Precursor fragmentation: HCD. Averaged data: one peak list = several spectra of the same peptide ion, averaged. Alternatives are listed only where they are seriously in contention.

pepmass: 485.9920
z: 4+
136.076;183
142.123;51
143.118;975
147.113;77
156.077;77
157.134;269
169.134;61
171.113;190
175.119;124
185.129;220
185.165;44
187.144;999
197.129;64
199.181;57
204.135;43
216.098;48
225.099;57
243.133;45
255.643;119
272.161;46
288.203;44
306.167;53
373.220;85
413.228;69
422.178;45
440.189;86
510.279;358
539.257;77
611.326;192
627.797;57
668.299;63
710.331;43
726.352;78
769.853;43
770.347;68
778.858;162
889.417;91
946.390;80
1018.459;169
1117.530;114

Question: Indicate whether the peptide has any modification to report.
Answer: None to report.

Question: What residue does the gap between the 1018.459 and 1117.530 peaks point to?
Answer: The spacing of 99.071 matches valine (V), whose residue mass is 99.068.

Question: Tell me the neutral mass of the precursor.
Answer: 1939.939 Da, the result of (m/z minus 1.00728) times 4.

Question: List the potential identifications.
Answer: GITINTSHVEYDTPTRH [confident]

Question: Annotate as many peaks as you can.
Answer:
143.12: a(2)
510.28: y(4)
611.33: y(5)
171.11: b(2)
136.08: Imm-Y
1018.46: y(8)
778.86: y(13)^2
255.64: y(4)^2
1117.53: y(9)
889.42: y(7)
440.19: int(NTSH)
726.35: y(6)
156.08: y(1)
413.23: y(3)
770.35: y(13)-NH3^2
627.80: y(10)^2
225.10: int(SH)
306.17: y(5)^2
216.10: int(NT)
272.16: b(3)
769.85: y(13)-H2O^2